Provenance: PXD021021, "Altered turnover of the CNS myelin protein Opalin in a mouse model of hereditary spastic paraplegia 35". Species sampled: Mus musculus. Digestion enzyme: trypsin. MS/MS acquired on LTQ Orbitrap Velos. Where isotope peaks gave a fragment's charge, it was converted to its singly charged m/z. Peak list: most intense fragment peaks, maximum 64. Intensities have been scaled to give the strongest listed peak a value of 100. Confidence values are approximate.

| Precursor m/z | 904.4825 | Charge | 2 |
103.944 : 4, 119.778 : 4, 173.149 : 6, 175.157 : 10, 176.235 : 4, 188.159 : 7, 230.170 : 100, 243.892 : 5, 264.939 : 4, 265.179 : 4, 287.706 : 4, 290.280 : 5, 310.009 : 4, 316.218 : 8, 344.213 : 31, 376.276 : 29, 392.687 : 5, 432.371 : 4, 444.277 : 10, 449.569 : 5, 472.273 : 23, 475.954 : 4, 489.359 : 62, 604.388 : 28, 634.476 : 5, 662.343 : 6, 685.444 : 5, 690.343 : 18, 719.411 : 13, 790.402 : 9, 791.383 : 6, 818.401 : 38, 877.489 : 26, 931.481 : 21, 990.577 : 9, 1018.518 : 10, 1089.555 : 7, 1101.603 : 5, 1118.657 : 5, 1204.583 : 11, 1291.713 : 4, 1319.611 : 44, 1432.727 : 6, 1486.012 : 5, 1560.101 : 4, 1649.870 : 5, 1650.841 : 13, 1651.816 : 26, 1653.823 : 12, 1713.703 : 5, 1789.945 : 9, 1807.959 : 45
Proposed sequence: [TMT6plex]-NYGPEVWEDIK[TMT6plex]
Confidence: fairly high
Next best: nothing close
Mods: a TMT 6/10/11-plex tag on the N-terminus and a TMT 6/10/11-plex tag on K11; Calculated monoisotopic mass: 1806.9558 Da; Explained intensity: 48%; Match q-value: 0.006; Source protein: Guanylate cyclase soluble subunit beta-1 (Gucy1b1, O54865); Residues: 16-26; Residues the ladder does not order: Y2-E8
Fragment ions:
* 230.170 = tag ion
* 489.359 = y2
* 1807.959 = parent
* 1319.611 = b9
* 344.213 = b1
* 376.276 = y1
* 604.388 = y3
* 1204.583 = b8
* 316.218 = a1